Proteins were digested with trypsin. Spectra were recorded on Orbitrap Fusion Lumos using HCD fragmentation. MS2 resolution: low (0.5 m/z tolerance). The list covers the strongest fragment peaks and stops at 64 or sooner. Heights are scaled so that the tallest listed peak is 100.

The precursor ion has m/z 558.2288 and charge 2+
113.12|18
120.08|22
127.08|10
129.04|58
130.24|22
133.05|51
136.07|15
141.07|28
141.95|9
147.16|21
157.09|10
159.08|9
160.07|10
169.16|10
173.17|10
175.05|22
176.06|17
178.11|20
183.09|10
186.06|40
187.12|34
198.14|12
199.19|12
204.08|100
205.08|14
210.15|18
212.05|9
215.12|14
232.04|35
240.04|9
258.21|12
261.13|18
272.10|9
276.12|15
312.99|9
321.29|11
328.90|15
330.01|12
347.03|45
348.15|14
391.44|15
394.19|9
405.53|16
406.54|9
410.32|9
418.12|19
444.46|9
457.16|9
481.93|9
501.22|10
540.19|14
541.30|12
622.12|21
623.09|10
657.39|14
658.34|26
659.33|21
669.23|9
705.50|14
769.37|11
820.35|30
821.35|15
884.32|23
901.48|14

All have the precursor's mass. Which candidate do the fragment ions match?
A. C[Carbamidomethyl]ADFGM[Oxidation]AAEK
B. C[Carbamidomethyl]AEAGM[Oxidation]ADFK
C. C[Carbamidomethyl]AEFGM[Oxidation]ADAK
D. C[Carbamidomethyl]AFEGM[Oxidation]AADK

Which one? A, C[Carbamidomethyl]ADFGM[Oxidation]AAEK.

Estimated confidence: 99%
Fragment ions:
a2+: 204.08
y1-H2O+: 129.04
a1+: 133.05
y3+ or b3+: 347.03
b2+: 232.04
y8+: 884.32
F immonium: 120.08
y6+: 622.12
y1+: 147.16
y4+: 418.12
y2+: 276.12
y7+: 769.37
y6+ M+1: 623.09